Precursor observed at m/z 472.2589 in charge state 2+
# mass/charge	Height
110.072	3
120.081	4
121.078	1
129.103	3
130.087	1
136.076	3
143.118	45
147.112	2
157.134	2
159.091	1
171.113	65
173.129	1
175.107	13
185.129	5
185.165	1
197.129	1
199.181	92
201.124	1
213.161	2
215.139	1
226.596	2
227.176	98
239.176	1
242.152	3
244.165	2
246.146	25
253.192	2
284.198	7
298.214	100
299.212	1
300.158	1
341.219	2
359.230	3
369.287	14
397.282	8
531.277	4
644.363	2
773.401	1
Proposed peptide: GLELPSEAK
ID confidence: high
Modifications: none
Chemical formula: C41H70N10O15
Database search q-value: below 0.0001
Precursor neutral mass: 942.503 Da
Stretches of unproven order: G1-L2, P5-A8
Assigned peaks: y1-H2O at 129.103, y1-NH3 at 130.087, a2 at 143.118, y1 at 147.112, b2 at 171.113, y2-NH3 at 201.124, b3 at 300.158, y5 at 531.277, y6 at 644.363, y7 at 773.401

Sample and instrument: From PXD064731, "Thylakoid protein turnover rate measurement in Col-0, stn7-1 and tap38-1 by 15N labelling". The biological source of the sample is Arabidopsis thaliana. The sample: strain: Col-0; genotype: wild type; treatment: 15N metabolic labelling. Enzyme used for proteolysis: trypsin. Measured on Orbitrap Exploris 240 (HCD).